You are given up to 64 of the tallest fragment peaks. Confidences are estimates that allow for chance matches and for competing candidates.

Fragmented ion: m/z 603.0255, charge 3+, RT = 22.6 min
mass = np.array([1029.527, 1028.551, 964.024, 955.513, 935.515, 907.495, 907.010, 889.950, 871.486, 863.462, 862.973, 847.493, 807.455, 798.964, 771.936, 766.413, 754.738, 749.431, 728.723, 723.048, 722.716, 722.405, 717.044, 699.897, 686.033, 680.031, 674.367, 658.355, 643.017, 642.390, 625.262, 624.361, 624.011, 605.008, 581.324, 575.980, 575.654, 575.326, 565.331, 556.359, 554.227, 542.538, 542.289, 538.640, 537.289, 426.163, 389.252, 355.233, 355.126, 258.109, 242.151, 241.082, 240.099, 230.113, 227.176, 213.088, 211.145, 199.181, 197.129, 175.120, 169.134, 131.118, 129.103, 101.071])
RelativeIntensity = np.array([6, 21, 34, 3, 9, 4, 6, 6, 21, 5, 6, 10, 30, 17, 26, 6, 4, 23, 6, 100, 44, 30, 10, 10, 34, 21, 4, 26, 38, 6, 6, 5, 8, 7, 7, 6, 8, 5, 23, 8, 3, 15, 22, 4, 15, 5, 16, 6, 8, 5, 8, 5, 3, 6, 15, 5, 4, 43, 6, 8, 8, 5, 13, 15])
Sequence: IPVVDGDNRVVGIVARK, probability 90%
Mods: none; Chemical formula: C79H139N25O23; Theoretical neutral mass: 1806.0476 Da; Intensity explained: 12%; From protein: CBS domain-containing protein (GFC01_14550, A0A6N7IVI6); Residues: 178-194
Labelled peaks: 556.359 y10++, 699.897 y13++, 749.431 y14++, 798.964 y15++, 847.493 y16++, 565.331 y16+++, 211.145 b2, 129.103 y1-H2O

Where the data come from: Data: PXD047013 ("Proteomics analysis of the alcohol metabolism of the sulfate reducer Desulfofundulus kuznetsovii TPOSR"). The specimen is from Desulfofundulus sp. TPOSR. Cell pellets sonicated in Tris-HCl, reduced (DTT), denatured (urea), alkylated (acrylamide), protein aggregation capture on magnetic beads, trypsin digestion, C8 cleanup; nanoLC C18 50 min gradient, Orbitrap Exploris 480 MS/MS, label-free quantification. Experimental condition: strain: TPOSR (DSM 110707); genome: GCF_011393055.1; material: cells; treatment: lactate (20 mM) as electron donor; time: mid-exponential phase. The protease used was trypsin. Fragmentation: HCD; instrument: Orbitrap Exploris 480.